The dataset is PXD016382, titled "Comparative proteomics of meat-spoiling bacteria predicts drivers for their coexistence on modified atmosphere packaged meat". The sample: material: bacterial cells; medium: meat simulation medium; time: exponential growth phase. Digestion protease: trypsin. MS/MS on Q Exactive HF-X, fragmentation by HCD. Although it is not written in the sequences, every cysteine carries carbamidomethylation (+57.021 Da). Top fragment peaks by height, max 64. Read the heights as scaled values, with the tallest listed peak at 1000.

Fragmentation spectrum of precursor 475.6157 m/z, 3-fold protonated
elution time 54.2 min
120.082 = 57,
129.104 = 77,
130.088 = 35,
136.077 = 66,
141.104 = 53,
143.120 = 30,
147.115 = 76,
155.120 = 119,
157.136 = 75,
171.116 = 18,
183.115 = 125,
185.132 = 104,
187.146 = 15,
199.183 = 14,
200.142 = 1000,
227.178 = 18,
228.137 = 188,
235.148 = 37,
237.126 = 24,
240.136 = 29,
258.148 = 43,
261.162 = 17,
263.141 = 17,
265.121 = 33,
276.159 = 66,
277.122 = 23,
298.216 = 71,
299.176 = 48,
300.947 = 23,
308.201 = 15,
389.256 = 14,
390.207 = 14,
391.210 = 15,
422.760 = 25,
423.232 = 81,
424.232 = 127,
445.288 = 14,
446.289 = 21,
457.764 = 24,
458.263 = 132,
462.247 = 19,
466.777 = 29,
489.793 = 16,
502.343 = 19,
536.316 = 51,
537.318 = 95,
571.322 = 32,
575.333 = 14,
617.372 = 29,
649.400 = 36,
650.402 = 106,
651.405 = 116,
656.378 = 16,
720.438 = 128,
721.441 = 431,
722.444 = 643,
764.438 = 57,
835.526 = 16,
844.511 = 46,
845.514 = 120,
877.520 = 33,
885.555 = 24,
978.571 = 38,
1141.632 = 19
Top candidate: IAVYTLFDINKK (good, 90%)
Theoretical neutral mass: 1423.8075 Da
Precursor mass error: +12.5 ppm
Matched intensity: 15%
Bonds covered: 10 of 11
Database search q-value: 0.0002
Protein's organism: Carnobacterium maltaromaticum
Observed mass: 1423.825 Da
Order not fixed by the main ion series: N10-K11
Fragment assignments:
imm F 120.082
y1-H2O+ 129.104
y1-NH3+ 130.088
imm Y 136.077
y1+ 147.115
a2+ 157.136
b2+ 185.132
y3+ 389.256
y8++ 489.793
y4+ 502.343
y9++ 571.322
y5+ 617.372
y11++ 656.378
y6+ 764.438
y7+ 877.520
y8+ 978.571
y9+ 1141.632
Further peaks fit a co-eluting peptide: NIALLFEK (2+), giving b2+ 228.137, y2+ 276.159, b3+ 299.176, y3+ 423.232, y4+ 536.316, y5+ 649.400, y6+ 720.438